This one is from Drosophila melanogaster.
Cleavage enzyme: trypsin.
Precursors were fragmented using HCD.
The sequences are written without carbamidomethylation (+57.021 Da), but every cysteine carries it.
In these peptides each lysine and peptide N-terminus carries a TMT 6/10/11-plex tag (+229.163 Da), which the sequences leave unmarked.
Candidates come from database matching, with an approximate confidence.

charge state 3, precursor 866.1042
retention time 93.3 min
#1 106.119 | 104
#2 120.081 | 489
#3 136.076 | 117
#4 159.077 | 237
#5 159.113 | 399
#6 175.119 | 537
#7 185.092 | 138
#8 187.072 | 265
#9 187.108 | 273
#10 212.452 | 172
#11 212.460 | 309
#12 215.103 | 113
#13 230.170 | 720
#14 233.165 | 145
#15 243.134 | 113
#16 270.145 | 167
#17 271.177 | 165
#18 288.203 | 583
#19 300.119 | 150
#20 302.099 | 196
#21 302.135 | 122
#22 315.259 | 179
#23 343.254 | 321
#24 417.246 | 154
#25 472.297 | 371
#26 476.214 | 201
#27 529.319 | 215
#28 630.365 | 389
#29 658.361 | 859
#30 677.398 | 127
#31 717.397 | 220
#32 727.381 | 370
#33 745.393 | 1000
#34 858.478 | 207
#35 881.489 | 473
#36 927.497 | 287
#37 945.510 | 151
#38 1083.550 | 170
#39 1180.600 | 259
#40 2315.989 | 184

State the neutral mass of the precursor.
In daltons, 2595.291, from (m/z − 1.00728) × 3.

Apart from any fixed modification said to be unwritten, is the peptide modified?
Nope.

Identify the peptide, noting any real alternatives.
IEGESISVDADAPSDGFFLELR (very strong)

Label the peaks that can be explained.
b5+ 745.39, b4+ 658.36, whole tag 230.17, y2+ 288.20, y1+ 175.12, immonium F 120.08, y7+ 881.49, internal SV-CO 159.11, a4+ 630.37, b2+ 472.30, b5-H2O+ 727.38, b1+ 343.25, b7-H2O+ 927.50, internal SV 187.11, internal EG 187.07, y10+ 1180.60, internal EG-CO 159.08, a5+ 717.40, b3+ 529.32, b6+ 858.48, internal DAD 302.10, a1+ 315.26, y9+ 1083.55, y2-NH3+ 271.18, y3+ 417.25, b7+ 945.51, internal PSD 300.12, internal PS 185.09, y5+ 677.40, internal SVD 302.14, internal LE 243.13, internal VD 215.10

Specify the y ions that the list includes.
y1, y2, y3, y5, y7, y9 and y10.

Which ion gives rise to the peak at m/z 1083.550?
The ion y9+ gives the peak at m/z 1083.550; it corresponds to the last 9 residues (SDGFFLELR), charge 1+.

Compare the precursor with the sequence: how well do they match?
Expected m/z 866.1042; deviation 0.0 ppm.

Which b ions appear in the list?
b1, b2, b3, b4, b5, b6 and b7.